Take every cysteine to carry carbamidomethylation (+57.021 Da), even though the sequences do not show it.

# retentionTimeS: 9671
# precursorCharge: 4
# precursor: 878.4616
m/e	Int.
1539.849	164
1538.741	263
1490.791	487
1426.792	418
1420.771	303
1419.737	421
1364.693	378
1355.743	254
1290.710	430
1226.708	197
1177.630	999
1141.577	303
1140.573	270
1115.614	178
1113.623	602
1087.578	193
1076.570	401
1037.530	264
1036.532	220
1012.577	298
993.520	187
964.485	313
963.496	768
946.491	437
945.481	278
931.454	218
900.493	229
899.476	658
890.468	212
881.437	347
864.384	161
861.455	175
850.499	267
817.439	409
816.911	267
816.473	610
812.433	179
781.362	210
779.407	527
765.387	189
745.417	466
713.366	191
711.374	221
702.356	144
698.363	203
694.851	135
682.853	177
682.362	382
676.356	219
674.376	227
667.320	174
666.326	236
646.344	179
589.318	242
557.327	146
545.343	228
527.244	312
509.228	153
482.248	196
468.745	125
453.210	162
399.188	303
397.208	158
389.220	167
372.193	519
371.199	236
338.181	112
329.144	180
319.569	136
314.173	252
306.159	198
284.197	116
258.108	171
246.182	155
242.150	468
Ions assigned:
545.343	y4
674.376	y5 +E
745.417	y6 +A
816.473	y7 +A
963.496	y8 +M[+15.9949]
482.248	y8²⁺
1076.570	y9 +I
1177.630	y10 +T
589.318	y10²⁺
1290.710	y11 +I
1419.737	y12 +E
1490.791	y13 +A
242.150	b2 +QI
389.220	b3 +F
817.439	b7
945.481	y8-H2O
1012.577	y9-CH4SO
1113.623	y10-CH4SO
1226.708	y11-CH4SO
1426.792	y13-CH4SO
372.193	b3-NH3
468.745	b8-H2O²⁺
1036.532	b9-NH3
1364.693	b12-NH3
682.362	b12-H2O²⁺
682.853	b12-NH3²⁺
816.911	b15-H2O²⁺
881.437	b16-H2O²⁺
1037.530	b19-H2O²⁺
258.108	internal-EQ
314.173	internal-LAE
329.144	internal-NVD
338.181	internal-THV
399.188	internal-PTAE
453.210	internal-VDTH
527.244	internal-PTAEQ
Candidate peptides:
  QIFLVDTHVNVDPTAEQLAEITIM[+15.9949]AAEELKR	90%
Mods: oxidation on M24 | Precursor error: +2.8 ppm | Explained intensity: 58% | Cleavages seen: 13 of 30 | From protein: Fused malic enzyme oxidoreductase phosphotransacetylase (maeB1, Q1LIV8) | Order not shown by the fragments: Q1-I2, L4-T7, H8-L18, E28-R31

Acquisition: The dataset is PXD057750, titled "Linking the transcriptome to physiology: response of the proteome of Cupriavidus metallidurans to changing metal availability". Source species: Cupriavidus metallidurans CH34. Experimental condition: medium: Tris-buffered mineral salt medium with sodium gluconate. Protein digestion was performed with trypsin. Run on Orbitrap Exploris 480, fragmented with HCD.